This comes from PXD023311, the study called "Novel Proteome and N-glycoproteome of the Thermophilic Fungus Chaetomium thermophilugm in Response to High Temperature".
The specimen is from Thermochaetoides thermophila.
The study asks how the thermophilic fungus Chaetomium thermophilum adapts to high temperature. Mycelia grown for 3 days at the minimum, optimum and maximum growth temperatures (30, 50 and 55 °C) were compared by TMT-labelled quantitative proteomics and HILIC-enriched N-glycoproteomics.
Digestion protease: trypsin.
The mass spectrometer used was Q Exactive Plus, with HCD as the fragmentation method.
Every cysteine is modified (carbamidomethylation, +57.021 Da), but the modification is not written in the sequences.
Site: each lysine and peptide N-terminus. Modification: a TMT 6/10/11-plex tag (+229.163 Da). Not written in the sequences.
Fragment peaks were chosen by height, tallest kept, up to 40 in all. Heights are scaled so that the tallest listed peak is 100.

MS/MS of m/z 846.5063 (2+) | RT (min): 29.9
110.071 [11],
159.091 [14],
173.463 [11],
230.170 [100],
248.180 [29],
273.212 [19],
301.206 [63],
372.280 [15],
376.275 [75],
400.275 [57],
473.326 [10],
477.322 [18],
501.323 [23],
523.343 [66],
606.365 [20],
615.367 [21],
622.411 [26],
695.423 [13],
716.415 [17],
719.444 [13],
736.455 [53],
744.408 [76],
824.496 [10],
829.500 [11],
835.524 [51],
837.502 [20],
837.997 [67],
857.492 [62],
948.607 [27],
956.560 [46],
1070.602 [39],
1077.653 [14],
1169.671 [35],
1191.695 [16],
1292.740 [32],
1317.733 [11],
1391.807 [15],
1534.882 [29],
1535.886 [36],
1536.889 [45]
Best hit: AVTNEIVNVFK, 99%
PTMs: only the fixed ones | Formula: C72[13C]8H132N16[15N]2O21 | Theoretical neutral mass: 1691.0024 Da | Error: -2.5 ppm | Matched intensity: 80% | Cleavages seen: 10 of 10 | Protein match: Lon protease homolog, mitochondrial (PIM1, G0S8D7) | Position in protein: 372-382 | Organism: Chaetomium thermophilum | Measured neutral mass: 1690.998 Da | Residues the ladder does not order: none
Peak labels:
mz,ion
230.170,whole tag
273.212,a1
301.206,b1
372.280,a2
376.275,y1
400.275,b2
473.326,a3
501.323,b3
523.343,y2
615.367,b4
622.411,y3
716.415,a5
736.455,y4
744.408,b5
829.500,a6
835.524,y5
837.502,p-H2O++
837.997,p-NH3++
857.492,b6
948.607,y6
956.560,b7
1070.602,b8
1077.653,y7
1169.671,b9
1191.695,y8
1292.740,y9
1391.807,y10